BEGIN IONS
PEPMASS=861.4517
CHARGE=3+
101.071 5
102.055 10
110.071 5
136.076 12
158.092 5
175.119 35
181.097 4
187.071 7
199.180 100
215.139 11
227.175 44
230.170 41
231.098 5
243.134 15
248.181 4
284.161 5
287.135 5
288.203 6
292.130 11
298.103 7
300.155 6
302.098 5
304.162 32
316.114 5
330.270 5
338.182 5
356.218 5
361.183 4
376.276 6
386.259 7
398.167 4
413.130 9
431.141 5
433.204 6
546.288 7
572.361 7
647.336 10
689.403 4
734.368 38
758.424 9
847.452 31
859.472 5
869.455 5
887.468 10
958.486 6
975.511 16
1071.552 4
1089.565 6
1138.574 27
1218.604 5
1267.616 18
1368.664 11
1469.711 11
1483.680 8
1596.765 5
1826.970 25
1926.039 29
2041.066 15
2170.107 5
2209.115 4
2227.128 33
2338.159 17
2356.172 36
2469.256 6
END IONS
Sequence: LLEGEDVK(tmt)TTEYQLSTLEER
Reliability: 0.99
Modified residues: a TMT 6/10/11-plex tag on K8
Molecular formula: C109[13C]4H185N26[15N]O41
Calculated mass: 2581.3326 Da
Precursor mass error: +0.3 ppm
Bonds covered: 19 of 19
From protein: Keratin, type I cytoskeletal 20 (KRT20, P35900)
Position in protein: 373-392
Organism: Homo sapiens
Observed mass: 2581.333 Da
Order not fixed by the main ion series: none
Fragment ions:
199.18	a2
227.18	b2
230.17	whole tag
734.37	y6
2356.17	y18
175.12	y1
2227.13	y17
304.16	y2
847.45	y7
1926.04	y14
1138.57	y9
1826.97	y13
1267.62	y10
2338.16	y18-H2O
975.51	y8
2041.07	y15
243.13	internal LE
136.08	imm Y
215.14	internal TL
1469.71	y12
1368.66	y11
292.13	internal YQ
647.34	y5
102.06	imm E
298.10	internal EGE-H2O
187.07	internal EG
572.36	internal DVK(tmt)
546.29	y4
433.20	y3
958.49	y8-NH3
300.16	internal LEG
2469.26	y19
2170.11	y16
356.22	b3
302.10	internal GED
316.11	internal EGE
431.14	internal EGED
158.09	y1-NH3
287.14	y2-NH3
231.10	internal TE
101.07	imm Q
689.40	internal K(tmt)TTE
2209.12	y17-H2O

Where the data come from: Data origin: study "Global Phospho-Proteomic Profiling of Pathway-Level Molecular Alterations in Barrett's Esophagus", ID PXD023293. Sample species: Homo sapiens. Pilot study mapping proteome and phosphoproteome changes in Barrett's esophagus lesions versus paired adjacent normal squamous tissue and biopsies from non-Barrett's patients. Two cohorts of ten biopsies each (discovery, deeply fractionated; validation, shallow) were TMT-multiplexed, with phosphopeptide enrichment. Sample details: material: esophageal biopsy; multiplexed: Barrett's esophagus, paired adjacent normal and non-Barrett's control biopsies. Digestion: trypsin. Analysis was carried out on Q Exactive HF-X. Note that fragments of known charge are reported as if singly charged.